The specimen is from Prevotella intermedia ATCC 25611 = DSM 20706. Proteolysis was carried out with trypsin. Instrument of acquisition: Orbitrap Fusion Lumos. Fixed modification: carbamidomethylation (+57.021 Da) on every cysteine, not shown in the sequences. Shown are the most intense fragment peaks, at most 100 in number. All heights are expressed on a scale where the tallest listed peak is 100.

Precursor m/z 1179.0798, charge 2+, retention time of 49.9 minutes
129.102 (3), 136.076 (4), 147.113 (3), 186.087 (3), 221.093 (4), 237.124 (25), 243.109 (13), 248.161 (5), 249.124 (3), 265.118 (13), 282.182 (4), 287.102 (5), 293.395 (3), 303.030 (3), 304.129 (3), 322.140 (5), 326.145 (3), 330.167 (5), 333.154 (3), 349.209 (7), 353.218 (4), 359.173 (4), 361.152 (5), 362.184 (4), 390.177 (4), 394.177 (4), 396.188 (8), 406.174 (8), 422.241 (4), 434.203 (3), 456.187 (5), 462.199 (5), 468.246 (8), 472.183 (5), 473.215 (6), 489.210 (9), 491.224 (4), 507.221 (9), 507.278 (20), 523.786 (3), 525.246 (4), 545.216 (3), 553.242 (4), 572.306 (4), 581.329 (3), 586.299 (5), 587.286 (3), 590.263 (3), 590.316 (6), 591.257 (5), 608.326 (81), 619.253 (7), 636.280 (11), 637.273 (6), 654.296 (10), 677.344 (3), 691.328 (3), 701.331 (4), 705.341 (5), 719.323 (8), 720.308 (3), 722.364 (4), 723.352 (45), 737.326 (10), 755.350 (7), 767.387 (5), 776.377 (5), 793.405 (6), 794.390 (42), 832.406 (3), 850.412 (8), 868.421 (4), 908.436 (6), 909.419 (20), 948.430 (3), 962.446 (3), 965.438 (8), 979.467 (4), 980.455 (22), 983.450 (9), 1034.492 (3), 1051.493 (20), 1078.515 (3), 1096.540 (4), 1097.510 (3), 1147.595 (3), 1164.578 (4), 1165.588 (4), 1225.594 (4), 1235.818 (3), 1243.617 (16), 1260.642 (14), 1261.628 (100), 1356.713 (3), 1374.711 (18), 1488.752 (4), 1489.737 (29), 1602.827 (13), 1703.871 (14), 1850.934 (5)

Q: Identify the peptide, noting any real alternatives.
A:
- TYGGQFTIDLPLAADAN(deam)TGTTTK, 0.98

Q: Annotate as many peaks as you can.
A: 1261.628 -> y13 | 608.326 -> y6 | 723.352 -> y7 | 794.390 -> y8 | 1489.737 -> y15 | 237.124 -> a2 | 980.455 -> y10 | 1051.493 -> y11 | 909.419 -> y9 | 507.278 -> y5 | 1374.711 -> y14 | 1243.617 -> y13-H2O | 1703.871 -> y17 | 1602.827 -> y16 | 265.118 -> b2 | 243.109 -> int. GGQ | 636.280 -> b6-H2O | 737.326 -> b7-H2O | 654.296 -> b6 | 489.210 -> b5-H2O | 507.221 -> b5 | 983.450 -> b9 | 468.246 -> int. PLAAD | 850.412 -> b8-H2O | 965.438 -> b9-H2O | 406.174 -> int. YGGQ | 349.209 -> y3 | 793.405 -> y16-NH3++ | 590.316 -> y6-H2O | 248.161 -> y2 | 1850.934 -> y18 | 705.341 -> y7-H2O | 361.152 -> b4-H2O | 776.377 -> y8-H2O | 322.140 -> b3 | 330.167 -> int. TID | 282.182 -> int. PLA | 1165.588 -> y12 M+1 | 1164.578 -> y12 | 353.218 -> int. PLAA | 221.093 -> int. YG | 136.076 -> imm Y | 1096.540 -> b10 | 390.177 -> int. GGQF | 868.421 -> b8 | 1078.515 -> b10-H2O | 129.102 -> y1-H2O | 186.087 -> int. GQ | 147.113 -> y1 | 434.203 -> int. GQFT | 333.154 -> int. GQF | 1356.713 -> y14-H2O | 304.129 -> b3-H2O | 962.446 -> y10-H2O | 249.124 -> int. FT

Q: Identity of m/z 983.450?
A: m/z: 983.450 | Ion: b9 | Description: the first 9 residues (TYGGQFTID), charge 1+

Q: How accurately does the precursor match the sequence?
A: Theoretical m/z = 1179.0790, thus error = +0.7 ppm.